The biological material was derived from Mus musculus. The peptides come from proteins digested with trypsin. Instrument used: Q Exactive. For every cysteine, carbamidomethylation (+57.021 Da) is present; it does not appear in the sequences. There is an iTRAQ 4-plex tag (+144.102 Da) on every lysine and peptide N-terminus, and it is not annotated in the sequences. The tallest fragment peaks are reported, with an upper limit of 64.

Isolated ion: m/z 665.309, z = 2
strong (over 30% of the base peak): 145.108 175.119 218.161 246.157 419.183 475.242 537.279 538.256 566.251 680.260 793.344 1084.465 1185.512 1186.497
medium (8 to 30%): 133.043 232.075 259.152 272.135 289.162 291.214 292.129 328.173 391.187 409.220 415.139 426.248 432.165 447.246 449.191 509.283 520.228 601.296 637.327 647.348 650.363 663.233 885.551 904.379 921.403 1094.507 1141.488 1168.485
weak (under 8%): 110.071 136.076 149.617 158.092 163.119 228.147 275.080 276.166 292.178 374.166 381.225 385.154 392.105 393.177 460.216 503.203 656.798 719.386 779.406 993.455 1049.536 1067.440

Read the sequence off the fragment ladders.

The precursor appears at m/z 665.309 with charge 2+; its neutral mass is 1328.603 Da.

The y ladder begins at 19.018 (water plus a proton) and is read from the C-terminus:
y1 175.119: +156.101 = R
y2 289.162: +114.043 = N
y3 449.191: +160.029 = C(+57.02)
y4 520.228: +71.037 = A
y5 680.260: +160.032 = C(+57.02)
y6 793.344: +113.084 = L/I
y7 921.403: +128.059 = Q
y8 1084.465: +163.062 = Y
MH+ minus the last y ion: 245.15 = T with the terminal +144.10

b ladder (N-terminus first), start = proton (1.007):
b1 246.157: +245.150 = T with the terminal +144.10
b2 409.220: +163.063 = Y
b3 537.279: +128.059 = Q
b4 650.363: +113.084 = L/I

This spectrum was matched to TYQLCACNR, which has a computed mass of 1328.609 Da. The ladders do not distinguish L from I.

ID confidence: very high
Peak labels: 175.119 is y1, 289.162 is y2, 449.191 is y3, 520.228 is y4, 680.260 is y5, 793.344 is y6, 921.403 is y7, 1084.465 is y8, 246.157 is b1, 409.220 is b2, 537.279 is b3, 650.363 is b4, 158.092 is y1-NH3, 272.135 is y2-NH3, 432.165 is y3-NH3, 503.203 is y4-NH3, 663.233 is y5-NH3, 904.379 is y7-NH3, 1067.440 is y8-NH3, 218.161 is a1, 381.225 is a2, 509.283 is a3, 656.798 is prec-NH3++, 232.075 is internal CA, 275.080 is internal CN, 292.129 is internal YQ, 392.105 is internal CAC, 133.043 is Imm-C(cam), 136.076 is Imm-Y, 145.108 is intact tag